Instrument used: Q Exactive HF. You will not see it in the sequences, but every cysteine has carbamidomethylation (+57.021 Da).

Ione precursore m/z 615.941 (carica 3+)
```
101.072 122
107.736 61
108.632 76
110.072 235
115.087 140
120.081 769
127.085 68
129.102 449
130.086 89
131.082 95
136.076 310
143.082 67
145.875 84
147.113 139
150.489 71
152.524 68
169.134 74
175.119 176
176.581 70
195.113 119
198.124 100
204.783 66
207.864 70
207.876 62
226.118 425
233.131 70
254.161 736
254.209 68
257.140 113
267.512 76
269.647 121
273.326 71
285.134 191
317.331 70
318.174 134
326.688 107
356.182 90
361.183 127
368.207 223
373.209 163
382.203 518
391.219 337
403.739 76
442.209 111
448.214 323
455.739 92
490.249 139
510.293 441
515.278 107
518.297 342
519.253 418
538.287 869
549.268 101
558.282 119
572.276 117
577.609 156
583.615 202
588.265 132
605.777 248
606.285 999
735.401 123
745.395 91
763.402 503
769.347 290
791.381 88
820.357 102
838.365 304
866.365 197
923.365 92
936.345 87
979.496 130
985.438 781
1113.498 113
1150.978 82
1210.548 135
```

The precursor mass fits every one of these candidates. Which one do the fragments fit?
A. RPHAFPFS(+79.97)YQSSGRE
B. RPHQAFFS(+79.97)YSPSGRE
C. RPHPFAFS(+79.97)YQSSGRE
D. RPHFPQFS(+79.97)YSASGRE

D fits best. Matched fragment ions of the b and y series: 4 for A, 4 for B, 5 for C and 14 for D.

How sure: 99%
What each peak is: immonium Q (101.072); immonium H (110.072); immonium F (120.081); immonium Y (136.076); int. PQ-CO (198.124); int. PQ (226.118); b2+ (254.161); int. HF-CO (257.140); b4++ (269.647); int. HF (285.134); b5++ (318.174); y3+ (361.183); b3-H2O+ (373.209); b6++ (382.203); b3+ (391.219); y4+ (448.214); b7++ (455.739); b8-H3PO4++ (490.249); a4+ (510.293); y5+ (519.253); b4+ (538.287); y11-H3PO4++ (605.777); y6+ (606.285); a6+ (735.401); b6-H2O+ (745.395); b6+ (763.402); y7+ (769.347); y8-H3PO4+ (838.365); y8+ (936.345); b8-H3PO4+ (979.496); y9-H3PO4+ (985.438); y10-H3PO4+ (1113.498); y11-H3PO4+ (1210.548)